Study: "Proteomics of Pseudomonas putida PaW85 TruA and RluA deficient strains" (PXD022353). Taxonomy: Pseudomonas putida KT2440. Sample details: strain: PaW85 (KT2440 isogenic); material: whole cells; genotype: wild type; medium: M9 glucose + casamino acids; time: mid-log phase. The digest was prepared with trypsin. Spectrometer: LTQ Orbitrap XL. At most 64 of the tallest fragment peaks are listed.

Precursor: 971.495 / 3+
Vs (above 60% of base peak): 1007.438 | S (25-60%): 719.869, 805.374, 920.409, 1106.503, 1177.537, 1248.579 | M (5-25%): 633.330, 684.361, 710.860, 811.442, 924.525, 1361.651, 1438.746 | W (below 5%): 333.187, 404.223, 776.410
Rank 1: AHATILGFLGAEGEALLAAVSDGDTQASAR - 90%
Elemental formula: C125H202N36O44 | Calculated mass: 2911.4676 Da | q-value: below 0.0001 | Species: Pseudomonas putida
Peaks accounted for: 333.187 y3; 404.223 y4; 633.330 y6; 805.374 y8; 920.409 y9; 1007.438 y10; 1106.503 y11; 1177.537 y12; 1248.579 y13; 1361.651 y14; 811.442 b8; 924.525 b9; 684.361 b14++; 1438.746 b15; 719.869 b15++; 776.410 b16++; 710.860 b15-H2O++